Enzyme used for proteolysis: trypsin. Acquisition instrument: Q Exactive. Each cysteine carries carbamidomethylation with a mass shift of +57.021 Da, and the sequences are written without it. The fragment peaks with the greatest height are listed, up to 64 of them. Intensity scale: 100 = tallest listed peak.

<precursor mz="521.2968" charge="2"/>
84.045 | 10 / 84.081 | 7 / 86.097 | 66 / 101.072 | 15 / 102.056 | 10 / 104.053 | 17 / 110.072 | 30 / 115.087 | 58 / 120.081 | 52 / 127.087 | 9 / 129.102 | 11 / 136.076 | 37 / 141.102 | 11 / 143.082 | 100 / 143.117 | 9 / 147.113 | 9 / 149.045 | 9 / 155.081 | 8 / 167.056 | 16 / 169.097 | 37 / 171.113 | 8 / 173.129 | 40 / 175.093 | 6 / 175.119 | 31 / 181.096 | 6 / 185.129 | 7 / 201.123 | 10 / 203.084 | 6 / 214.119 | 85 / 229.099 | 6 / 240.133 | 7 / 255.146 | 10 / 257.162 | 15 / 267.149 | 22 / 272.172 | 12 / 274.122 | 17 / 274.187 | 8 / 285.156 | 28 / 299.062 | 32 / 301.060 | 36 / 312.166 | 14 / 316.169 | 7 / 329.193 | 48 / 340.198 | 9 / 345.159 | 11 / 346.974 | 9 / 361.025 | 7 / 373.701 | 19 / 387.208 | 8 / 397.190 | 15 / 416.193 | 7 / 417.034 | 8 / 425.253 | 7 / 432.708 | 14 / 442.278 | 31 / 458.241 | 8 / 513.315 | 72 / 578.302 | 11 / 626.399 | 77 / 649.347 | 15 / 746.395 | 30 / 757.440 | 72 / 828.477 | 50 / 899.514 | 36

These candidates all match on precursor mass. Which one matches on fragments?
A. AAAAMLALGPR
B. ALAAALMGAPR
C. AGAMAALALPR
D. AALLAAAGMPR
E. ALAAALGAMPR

Which one? A, AAAAMLALGPR. How many b and y ions does each candidate match? 14 for A, 3 for B, 2 for C, 4 for D and 3 for E.

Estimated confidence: 0.99
Annotation:
| m/z | ion |
|---|---|
| 86.10 | Imm-L/I |
| 104.05 | Imm-M |
| 115.09 | a2+ |
| 127.09 | internal-GP-CO |
| 143.08 | b2+ |
| 143.12 | internal-LG-CO |
| 155.08 | internal-GP |
| 171.11 | internal-LG |
| 175.12 | y1+ |
| 185.13 | internal-LA |
| 203.08 | internal-AM |
| 214.12 | b3+ |
| 255.15 | y2-NH3+ |
| 257.16 | y5++ |
| 272.17 | y2+ |
| 274.12 | internal-AAM |
| 285.16 | b4+ |
| 312.17 | y3-NH3+ |
| 316.17 | internal-AML |
| 329.19 | y3+ |
| 345.16 | internal-AAAM |
| 387.21 | internal-AAML |
| 416.19 | b5+ |
| 425.25 | y4-NH3+ |
| 442.28 | y4+ |
| 513.32 | y5+ |
| 626.40 | y6+ |
| 757.44 | y7+ |
| 828.48 | y8+ |
| 899.51 | y9+ |